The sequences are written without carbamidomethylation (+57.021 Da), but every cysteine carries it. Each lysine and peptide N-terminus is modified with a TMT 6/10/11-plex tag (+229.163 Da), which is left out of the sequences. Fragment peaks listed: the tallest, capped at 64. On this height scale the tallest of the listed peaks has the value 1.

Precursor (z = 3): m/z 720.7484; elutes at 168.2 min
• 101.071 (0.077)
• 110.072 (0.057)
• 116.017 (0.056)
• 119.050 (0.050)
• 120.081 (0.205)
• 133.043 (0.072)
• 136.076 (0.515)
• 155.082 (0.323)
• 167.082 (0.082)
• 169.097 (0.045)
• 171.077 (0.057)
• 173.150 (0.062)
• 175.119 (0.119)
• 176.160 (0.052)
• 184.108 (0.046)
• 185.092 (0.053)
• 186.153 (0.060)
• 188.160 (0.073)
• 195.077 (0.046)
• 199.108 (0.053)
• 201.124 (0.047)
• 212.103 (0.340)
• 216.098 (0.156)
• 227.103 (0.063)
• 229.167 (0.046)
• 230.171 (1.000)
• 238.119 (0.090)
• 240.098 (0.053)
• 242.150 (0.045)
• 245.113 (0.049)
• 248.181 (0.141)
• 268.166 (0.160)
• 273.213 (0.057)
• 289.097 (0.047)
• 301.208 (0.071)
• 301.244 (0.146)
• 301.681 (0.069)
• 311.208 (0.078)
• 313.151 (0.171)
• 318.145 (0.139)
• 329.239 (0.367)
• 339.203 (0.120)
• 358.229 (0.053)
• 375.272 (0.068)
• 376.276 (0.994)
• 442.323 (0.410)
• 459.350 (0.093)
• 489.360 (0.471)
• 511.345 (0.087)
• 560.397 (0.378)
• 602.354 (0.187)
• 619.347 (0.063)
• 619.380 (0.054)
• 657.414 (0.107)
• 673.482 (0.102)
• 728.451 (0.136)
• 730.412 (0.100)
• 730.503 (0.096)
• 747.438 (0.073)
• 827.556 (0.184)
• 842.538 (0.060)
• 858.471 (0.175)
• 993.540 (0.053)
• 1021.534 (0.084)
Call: VLCQQYPNTPGLAIK [99%]
Modified residues: only the fixed ones
Formula: C92[13C]8H164N22[15N]2O26S
Calculated mass: 2159.2178 Da
Error: +2.6 ppm
Bond coverage: 12 of 14
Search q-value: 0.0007
Neutral mass: 2159.223 Da
Annotation:
101.07	immonium Q
133.04	immonium C(cam)
136.08	immonium Y
155.08	PG internal
184.11	PN-CO internal
199.11	TP internal
212.10	PN internal
216.10	NT internal
230.17	intact tag
242.15	GLA internal
268.17	PGL internal
289.10	CQ internal
301.24	a1+
313.15	PNT internal
329.24	b1+
339.20	PGLA internal
376.28	y1+
442.32	b2+
489.36	y2+
560.40	y3+
602.35	b3+
673.48	y4+
730.41	b4+
730.50	y5+
827.56	y6+
858.47	b5+
993.54	a6+
1021.53	b6+

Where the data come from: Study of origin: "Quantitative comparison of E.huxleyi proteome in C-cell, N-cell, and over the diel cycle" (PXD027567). The sample analysed here came from Emiliania huxleyi. The protease here was trypsin. Instrument: Q Exactive HF (fragmentation by HCD).